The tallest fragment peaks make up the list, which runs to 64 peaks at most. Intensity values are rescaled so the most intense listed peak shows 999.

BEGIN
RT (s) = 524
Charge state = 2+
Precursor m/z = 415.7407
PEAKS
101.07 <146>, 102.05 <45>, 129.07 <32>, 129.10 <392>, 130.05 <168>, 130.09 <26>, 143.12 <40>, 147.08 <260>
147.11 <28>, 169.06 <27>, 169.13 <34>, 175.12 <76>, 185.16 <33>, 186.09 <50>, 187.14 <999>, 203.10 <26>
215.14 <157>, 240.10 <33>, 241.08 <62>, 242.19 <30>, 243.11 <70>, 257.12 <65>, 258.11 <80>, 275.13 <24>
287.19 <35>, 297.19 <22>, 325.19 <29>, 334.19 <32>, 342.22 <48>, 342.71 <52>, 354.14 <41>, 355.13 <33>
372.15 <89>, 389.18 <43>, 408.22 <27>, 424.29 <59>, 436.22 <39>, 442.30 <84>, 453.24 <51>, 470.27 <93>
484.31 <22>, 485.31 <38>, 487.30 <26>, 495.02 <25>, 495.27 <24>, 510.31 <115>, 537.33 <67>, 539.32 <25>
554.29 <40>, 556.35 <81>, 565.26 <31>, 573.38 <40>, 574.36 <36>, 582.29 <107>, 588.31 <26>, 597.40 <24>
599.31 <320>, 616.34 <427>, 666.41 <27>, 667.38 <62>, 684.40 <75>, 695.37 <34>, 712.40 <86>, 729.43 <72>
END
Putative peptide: TLKVNQQ - 99%
PTMs: none | Formula: C35H63N11O12 | Share of listed intensity explained: 66% | Bonds covered: 5 of 6 | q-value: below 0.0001 | Source protein: Saccharopine dehydrogenase (Amuc_0148, B2ULU8) | Precursor neutral mass: 829.467 Da
Peak identities:
147.08 y1
275.13 y2
389.18 y3
616.34 y5
729.43 y6
215.14 b2
442.30 b4
556.35 b5
684.40 b6
342.71 b6^2
129.07 y1-18
130.05 y1-17
257.12 y2-18
258.11 y2-17
372.15 y3-17
599.31 y5-17
712.40 y6-17
424.29 b4-18
539.32 b5-17
667.38 b6-17
334.19 b6-17^2
187.14 a2
242.19 internal LK
243.11 internal NQ
470.27 internal KVNQ
101.07 immonium Q

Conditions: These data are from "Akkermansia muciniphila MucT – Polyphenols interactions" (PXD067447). Sample organism: Akkermansia muciniphila ATCC BAA-835. Experimental condition: strain: MucT (ATCC BAA-835); material: cells; medium: basal medium; treatment: vehicle control; time: 21 h. The protein sample was treated with trypsin for digestion. Acquisition: HCD on Orbitrap Exploris 480.